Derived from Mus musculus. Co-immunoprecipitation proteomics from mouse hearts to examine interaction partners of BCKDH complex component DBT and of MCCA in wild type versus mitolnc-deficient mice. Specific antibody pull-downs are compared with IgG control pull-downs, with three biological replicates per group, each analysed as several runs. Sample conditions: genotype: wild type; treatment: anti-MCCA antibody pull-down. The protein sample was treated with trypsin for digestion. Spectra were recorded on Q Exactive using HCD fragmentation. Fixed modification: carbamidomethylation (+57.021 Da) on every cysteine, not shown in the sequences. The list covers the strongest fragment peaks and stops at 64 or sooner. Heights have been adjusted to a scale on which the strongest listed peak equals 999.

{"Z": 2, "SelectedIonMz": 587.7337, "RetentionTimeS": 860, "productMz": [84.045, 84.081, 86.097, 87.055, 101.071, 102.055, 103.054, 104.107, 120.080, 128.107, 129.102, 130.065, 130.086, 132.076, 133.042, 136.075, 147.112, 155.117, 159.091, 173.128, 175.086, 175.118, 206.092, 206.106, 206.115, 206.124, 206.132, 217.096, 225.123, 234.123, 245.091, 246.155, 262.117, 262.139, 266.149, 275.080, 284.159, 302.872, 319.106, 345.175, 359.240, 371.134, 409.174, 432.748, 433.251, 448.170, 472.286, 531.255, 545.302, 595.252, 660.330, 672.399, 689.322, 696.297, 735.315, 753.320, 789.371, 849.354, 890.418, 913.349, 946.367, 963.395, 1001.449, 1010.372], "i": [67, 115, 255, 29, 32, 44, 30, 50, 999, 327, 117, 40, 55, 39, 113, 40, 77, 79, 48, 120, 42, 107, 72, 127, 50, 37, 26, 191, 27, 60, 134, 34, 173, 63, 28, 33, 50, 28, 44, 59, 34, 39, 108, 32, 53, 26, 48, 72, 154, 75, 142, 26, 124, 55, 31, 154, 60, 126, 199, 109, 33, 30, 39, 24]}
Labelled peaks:
84.08  K-17 immonium
87.06  N immonium
120.08  F immonium
129.10  y1-18
130.09  y1-17
133.04  C(cam) immonium
147.11  y1
159.09  W immonium
234.12  a2
245.09  b2-17
262.12  b2
262.14  y2
319.11  int CGT
345.18  y3-64
409.17  y3
448.17  y7-18^2
531.26  y4-64
595.25  y4
689.32  y6-64
696.30  y5
735.32  y6-18
753.32  y6
849.35  y7-64
963.40  y8-64
1010.37  y8-17
Match: FNCGTWM(+15.99)DK [0.99]
PTMs: oxidation on M7
Error: -4.7 ppm
Bond coverage: 7 of 8
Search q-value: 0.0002
Species: Mus musculus
Measured neutral mass: 1173.453 Da